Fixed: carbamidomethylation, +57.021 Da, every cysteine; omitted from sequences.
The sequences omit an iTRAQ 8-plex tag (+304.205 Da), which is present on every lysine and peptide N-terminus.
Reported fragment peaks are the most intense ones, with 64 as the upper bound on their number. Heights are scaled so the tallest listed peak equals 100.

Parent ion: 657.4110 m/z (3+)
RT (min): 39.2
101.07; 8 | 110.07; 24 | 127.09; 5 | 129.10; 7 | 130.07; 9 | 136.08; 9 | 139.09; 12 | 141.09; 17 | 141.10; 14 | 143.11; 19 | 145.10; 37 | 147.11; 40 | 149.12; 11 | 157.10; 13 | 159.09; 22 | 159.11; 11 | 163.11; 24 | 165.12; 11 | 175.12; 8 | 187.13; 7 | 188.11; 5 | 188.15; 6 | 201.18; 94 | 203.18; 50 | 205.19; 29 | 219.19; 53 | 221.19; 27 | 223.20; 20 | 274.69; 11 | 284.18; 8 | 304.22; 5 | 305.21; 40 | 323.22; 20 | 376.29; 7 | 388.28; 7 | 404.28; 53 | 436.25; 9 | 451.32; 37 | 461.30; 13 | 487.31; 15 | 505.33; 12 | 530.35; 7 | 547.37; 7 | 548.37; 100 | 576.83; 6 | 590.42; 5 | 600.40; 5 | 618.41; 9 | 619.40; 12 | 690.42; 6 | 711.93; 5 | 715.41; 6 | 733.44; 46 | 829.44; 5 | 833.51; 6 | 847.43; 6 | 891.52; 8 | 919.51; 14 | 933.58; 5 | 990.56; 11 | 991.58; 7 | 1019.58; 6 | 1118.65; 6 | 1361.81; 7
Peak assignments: y_1 +K = 451.32, y_2 +P = 548.37, y_2++ = 274.69, y_5++ +WAK = 619.40, b_1 +V = 404.28, b_2 +T = 505.33, b_3 +L = 618.41, b_4 +D = 733.44, b_5 +W = 919.51, b_6 +A = 990.56, b_7++ +K = 711.93, y_2-H2O = 530.35, b_2-H2O = 487.31, b_3-H2O = 600.40, a_1 = 376.29, a_5 = 891.52, int WAK = 690.42, W immonium = 159.09, whole tag = 305.21
Possible peptides:
1. VTLDWAKPK - secure, 99%
Modified residues: only the fixed ones
Formula: C71[13C]21H152N21[15N]3O22
Monoisotopic mass: 1969.2129 Da
Error: -0.9 ppm
Explained intensity: 37%
Bonds covered: 8 of 8
Neutral mass: 1969.211 Da

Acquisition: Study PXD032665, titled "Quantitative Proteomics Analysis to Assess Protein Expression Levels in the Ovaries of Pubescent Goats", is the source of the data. Sample species: Capra hircus. Conditions of this sample: strain: Anhui white goat; material: ovary; itraq mix: prepubertal and pubertal ovaries. Enzyme used for proteolysis: trypsin. The instrument in this experiment was Q Exactive HF.